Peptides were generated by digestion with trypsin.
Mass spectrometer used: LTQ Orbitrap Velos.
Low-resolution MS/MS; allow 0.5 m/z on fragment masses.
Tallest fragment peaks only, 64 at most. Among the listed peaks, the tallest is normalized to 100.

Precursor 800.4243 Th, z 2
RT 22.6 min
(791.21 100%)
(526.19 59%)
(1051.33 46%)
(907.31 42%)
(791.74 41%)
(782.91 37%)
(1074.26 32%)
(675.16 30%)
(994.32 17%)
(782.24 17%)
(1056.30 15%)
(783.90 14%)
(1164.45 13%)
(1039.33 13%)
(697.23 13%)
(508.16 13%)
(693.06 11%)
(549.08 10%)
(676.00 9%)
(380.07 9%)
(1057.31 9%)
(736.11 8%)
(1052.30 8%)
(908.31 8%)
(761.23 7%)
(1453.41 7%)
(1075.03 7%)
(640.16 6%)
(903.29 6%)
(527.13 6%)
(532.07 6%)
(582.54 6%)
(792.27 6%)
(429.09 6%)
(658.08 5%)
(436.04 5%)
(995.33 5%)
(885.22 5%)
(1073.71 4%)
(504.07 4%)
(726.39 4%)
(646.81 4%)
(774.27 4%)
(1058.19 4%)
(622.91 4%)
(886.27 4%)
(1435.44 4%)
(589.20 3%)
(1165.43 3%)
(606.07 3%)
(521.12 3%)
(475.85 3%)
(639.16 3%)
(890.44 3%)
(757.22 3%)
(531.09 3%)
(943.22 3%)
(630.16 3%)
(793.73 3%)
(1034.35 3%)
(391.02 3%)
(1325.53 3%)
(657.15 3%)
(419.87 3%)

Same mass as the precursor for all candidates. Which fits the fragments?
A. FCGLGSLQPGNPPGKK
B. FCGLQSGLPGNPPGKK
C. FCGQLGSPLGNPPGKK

Select C (FCGQLGSPLGNPPGKK). b and y ions that find a matching peak: 11 for A, 15 for B and 20 for C.

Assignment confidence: confident
Annotation:
429.09  y4
526.19  y5 +P
640.16  y6 +N
697.23  y7 +G
907.31  y9 +PL
994.32  y10 +S
1051.33  y11 +G
1164.45  y12 +L
646.81  y13 2+ +Q
436.04  b4
549.08  b5 +L
606.07  b6 +G
693.06  b7 +S
903.29  b9 +PL
1074.26  b11 +GN
1325.53  b14 +PPG
1453.41  b15 +K
508.16  y5-H2O
1034.35  y11-NH3
531.09  b5-H2O
532.07  b5-NH3
885.22  b9-H2O
943.22  b10-NH3
1056.30  b11-H2O
521.12  a5
675.16  b7-H2O or y14 2+
791.21  p-H2O 2+
527.13  y5 iso1
908.31  y9 iso1
995.33  y10 iso1
1052.30  y11 iso1
1165.43  y12 iso1